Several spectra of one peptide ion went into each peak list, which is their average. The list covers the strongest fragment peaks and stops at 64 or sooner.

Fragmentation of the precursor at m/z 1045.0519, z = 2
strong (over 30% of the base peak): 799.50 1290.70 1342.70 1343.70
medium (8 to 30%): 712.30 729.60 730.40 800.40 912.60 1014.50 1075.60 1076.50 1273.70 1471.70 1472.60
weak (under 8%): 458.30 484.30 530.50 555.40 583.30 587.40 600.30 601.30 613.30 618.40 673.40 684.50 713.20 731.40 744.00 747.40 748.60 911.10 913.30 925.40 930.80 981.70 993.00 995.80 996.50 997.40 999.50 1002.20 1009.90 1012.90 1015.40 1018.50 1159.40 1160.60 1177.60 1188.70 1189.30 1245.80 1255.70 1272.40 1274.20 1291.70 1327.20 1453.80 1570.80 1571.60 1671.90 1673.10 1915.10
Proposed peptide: GNVFTVEPGIYIPDEIGIR
Estimated confidence: 0.99
Calculated mass: 2088.0892 Da
Intensity explained: 77%
Backbone bonds with an ion: 12 of 18
Protein's organism: Schizosaccharomyces pombe
Residues whose order the peaks leave open: G1-F4, P13-D14, I16-I18
Fragment assignments: 458.30 -> y4, 587.40 -> y5, 600.30 -> b6-H2O, 618.40 -> b6, 730.40 -> b7-NH3, 731.40 -> b7-NH3 13C, 747.40 -> b7, 748.60 -> b7 13C, 799.50 -> y7, 800.40 -> y7 13C, 912.60 -> y8, 996.50 -> b10-H2O, 1014.50 -> b10, 1015.40 -> b10 13C, 1075.60 -> y9, 1076.50 -> y9 13C, 1160.60 -> b11-NH3, 1177.60 -> b11, 1188.70 -> y10, 1245.80 -> y11, 1273.70 -> b12-NH3, 1290.70 -> b12, 1291.70 -> b12 13C, 1342.70 -> y12, 1343.70 -> y12 13C, 1453.80 -> y13-H2O, 1471.70 -> y13, 1472.60 -> y13 13C, 1570.80 -> y14, 1671.90 -> y15, 1673.10 -> y15 13C, 1915.10 -> b18

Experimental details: Derived from Schizosaccharomyces pombe. Fragment ions were generated by CID. MS2 resolution: low (0.5 m/z tolerance).